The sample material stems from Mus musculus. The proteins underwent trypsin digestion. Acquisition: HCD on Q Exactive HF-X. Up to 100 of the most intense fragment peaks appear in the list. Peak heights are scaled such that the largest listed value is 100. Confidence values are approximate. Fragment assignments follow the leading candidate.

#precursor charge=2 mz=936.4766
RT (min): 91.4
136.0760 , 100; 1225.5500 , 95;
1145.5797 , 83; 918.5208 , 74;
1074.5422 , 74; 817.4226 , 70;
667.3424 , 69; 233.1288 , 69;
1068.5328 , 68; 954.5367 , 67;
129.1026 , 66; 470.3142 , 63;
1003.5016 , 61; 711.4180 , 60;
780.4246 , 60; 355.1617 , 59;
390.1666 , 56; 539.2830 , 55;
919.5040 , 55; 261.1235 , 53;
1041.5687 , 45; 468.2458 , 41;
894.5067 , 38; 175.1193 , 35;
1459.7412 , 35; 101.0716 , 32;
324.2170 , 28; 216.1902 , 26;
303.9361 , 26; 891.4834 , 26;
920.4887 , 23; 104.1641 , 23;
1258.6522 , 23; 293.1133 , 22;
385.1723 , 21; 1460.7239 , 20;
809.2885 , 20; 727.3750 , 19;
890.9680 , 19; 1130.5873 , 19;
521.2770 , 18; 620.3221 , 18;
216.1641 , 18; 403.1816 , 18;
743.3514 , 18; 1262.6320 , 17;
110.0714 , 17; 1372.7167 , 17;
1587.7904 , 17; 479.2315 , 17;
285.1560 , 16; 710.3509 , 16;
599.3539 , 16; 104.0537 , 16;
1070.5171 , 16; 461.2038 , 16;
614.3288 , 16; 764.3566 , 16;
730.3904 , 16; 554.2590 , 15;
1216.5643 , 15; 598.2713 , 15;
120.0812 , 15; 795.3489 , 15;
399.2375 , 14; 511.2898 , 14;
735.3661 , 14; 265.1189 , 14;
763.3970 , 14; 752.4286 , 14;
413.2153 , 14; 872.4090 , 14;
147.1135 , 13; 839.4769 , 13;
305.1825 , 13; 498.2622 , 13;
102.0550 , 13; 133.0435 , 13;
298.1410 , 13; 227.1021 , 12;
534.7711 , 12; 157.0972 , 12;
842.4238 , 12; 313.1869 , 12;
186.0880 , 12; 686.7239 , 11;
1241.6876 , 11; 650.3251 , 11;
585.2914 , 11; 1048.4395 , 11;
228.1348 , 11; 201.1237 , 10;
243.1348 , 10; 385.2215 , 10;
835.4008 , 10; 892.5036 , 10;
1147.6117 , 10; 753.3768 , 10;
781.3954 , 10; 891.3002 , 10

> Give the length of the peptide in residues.
Residue count: 18.

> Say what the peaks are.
[(175.1193, "y1 +R"), (470.3142, "y4 +PVV"), (599.3539, "y5 +E"), (730.3904, "y6 +M"), (817.4226, "y7 +S"), (1003.5016, "y8 +W"), (1074.5422, "y9 +A"), (1145.5797, "y10 +A"), (1258.6522, "y11 +L"), (1372.7167, "y12 +N"), (1459.7412, "y13 +S"), (1587.7904, "y15 +GA"), (157.0972, "b2 +GV"), (285.1560, "b3 +Q"), (413.2153, "b5 +GA"), (727.3750, "b8 +SNL"), (710.3509, "b8-NH3"), (781.3954, "b9-NH3"), (129.1026, "a2"), (385.2215, "a5"), (101.0716, "imm(Q)"), (102.0550, "imm(E)"), (104.0537, "imm(M)")]

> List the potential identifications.
GVQGASNLAAWSMEPVVR (confidence 99%)

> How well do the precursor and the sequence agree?
The error is +1.4 ppm relative to the theoretical m/z of 936.4753.

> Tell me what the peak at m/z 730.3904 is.
The peak at m/z 730.3904 is assigned to y6, which represents the last 6 residues (MEPVVR), charge 1+.

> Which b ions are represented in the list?
b2, b3, b5 and b8.